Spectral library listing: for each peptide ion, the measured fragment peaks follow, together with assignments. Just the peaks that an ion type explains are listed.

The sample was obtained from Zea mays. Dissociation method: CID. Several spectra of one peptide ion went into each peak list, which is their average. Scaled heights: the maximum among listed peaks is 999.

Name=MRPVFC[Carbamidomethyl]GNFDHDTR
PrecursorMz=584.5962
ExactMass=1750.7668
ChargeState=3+
peak 276.162 I=489 y2
peak 288.143 I=213 b2
peak 391.186 I=208 y3
peak 396.178 I=140 b6^2
peak 456.268 I=189 a4
peak 484.262 I=562 b4
peak 528.245 I=655 y4
peak 578.584 I=325 precursor-H2O^3
peak 578.913 I=999 precursor-NH3^3
peak 603.334 I=197 a5
peak 631.329 I=786 b5
peak 634.752 I=169 y10^2
peak 643.268 I=864 y5
peak 730.287 I=206 b12-NH3^2
peak 732.808 I=202 y12^2
peak 733.311 I=217 y12^2 M+1
peak 738.799 I=606 b12^2
peak 790.335 I=685 y6
peak 791.349 I=442 b6
peak 820.379 I=127 a7
peak 848.378 I=492 b7
peak 904.378 I=235 y7
peak 934.425 I=108 a8
peak 961.398 I=379 y8
peak 962.419 I=659 b8
peak 1224.512 I=184 b10
Confidence in the match: high, 99%

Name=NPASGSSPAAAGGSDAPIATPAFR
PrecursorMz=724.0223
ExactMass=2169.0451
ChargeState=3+
peak 211.144 I=160 internal PI
peak 212.105 I=130 b2
peak 490.283 I=399 y4
peak 583.247 I=158 b7-H2O
peak 591.324 I=260 y5
peak 592.320 I=108 y5 M+1
peak 662.360 I=254 y6
peak 769.344 I=97 b9
peak 775.445 I=156 y7
peak 822.377 I=80 b10-H2O
peak 840.384 I=72 b10
peak 872.496 I=999 y8
peak 894.404 I=105 b11-NH3
peak 943.531 I=125 y9
peak 1145.593 I=102 y11
peak 1202.598 I=113 y12
Confidence in the match: high, 99%

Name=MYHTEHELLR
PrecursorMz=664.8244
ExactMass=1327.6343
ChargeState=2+
peak 414.151 I=90 b3-H2O
peak 432.164 I=401 b3
peak 508.758 I=203 y8-H2O^2
peak 517.763 I=783 y8^2
peak 530.320 I=247 y4
peak 533.208 I=128 b4
peak 599.298 I=482 y9^2
peak 634.251 I=109 a5
peak 644.236 I=83 b5-H2O
peak 655.810 I=401 precursor-H2O^2
peak 662.250 I=148 b5
peak 667.378 I=454 y5
peak 796.418 I=473 y6
peak 879.452 I=143 y7-H2O
peak 897.465 I=999 y7
peak 1034.521 I=267 y8
Confidence in the match: high, 99%